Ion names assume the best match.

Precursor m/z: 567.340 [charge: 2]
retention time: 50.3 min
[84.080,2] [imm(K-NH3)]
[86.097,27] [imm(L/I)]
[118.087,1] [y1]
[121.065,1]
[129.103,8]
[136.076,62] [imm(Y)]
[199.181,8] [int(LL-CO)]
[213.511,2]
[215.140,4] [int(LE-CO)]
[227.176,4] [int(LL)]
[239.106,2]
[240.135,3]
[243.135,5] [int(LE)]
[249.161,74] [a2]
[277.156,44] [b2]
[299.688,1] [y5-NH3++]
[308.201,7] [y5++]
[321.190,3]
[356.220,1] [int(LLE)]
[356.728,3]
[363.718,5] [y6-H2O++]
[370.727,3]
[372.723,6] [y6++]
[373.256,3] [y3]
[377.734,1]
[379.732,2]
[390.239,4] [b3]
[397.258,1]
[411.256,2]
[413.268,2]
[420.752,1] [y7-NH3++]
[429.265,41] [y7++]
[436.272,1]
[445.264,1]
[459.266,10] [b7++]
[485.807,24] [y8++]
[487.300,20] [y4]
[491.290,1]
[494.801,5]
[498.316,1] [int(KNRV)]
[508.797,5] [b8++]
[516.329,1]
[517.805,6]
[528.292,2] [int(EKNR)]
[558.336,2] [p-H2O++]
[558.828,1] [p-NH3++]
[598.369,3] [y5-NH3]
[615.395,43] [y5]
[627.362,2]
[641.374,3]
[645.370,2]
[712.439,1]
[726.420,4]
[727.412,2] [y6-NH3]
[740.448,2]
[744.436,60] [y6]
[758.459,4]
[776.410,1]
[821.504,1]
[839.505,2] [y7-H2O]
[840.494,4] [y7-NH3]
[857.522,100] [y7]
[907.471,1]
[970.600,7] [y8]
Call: YLLEKNRVV
P(correct): 99%
Elemental formula: C52H88N14O14
Theoretical neutral mass: 1132.6604 Da
Backbone bonds with an ion: 8 of 8
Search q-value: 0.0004
From protein: Unconventional myosin-X (MYO10, Q9HD67)
Position in protein: 243-251
Species: Homo sapiens
Observed mass: 1132.665 Da

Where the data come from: Sample source (organism): Homo sapiens. The sample: extract: MHC class I immunoprecipitated peptides. No protease step here; the peptides were measured undigested. Run on orbitrap.